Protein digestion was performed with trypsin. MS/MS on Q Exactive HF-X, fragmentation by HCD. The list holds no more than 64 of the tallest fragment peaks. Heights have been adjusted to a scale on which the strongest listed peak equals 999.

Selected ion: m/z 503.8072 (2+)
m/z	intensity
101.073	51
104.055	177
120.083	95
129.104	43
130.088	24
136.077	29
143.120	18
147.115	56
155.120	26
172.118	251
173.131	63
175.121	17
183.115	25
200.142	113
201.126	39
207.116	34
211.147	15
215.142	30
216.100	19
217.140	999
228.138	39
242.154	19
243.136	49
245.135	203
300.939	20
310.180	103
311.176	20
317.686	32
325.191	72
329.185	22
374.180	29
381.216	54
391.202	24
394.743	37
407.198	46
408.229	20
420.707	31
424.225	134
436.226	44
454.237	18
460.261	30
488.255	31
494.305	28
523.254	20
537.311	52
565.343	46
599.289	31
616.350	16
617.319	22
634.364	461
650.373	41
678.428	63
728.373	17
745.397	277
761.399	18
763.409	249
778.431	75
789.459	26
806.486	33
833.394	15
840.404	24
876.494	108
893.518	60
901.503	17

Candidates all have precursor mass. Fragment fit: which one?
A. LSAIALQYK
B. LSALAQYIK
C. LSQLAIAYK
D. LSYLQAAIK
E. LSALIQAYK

Answer: C
b and y ions matched in the spectrum: 5 for A, 4 for B, 10 for C, 4 for D and 6 for E.

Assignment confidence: 99%
Assignments:
Q immonium 101.073
y1-H2O 129.104
y1-NH3 130.088
Y immonium 136.077
y1 147.115
a2 173.131
b2-H2O 183.115
b2 201.126
y2 310.180
b3-H2O 311.176
b3 329.185
y3 381.216
y4 494.305
y5 565.343
y6 678.428
y7-NH3 789.459
y7 806.486
y8-NH3 876.494
y8 893.518
Probably mixed in: MIEPLNYK, charge 2, m/z 504.27; its peaks: b2 245.135, b3 374.180, y3 424.225, y4 537.311, y5 634.364, y6 763.409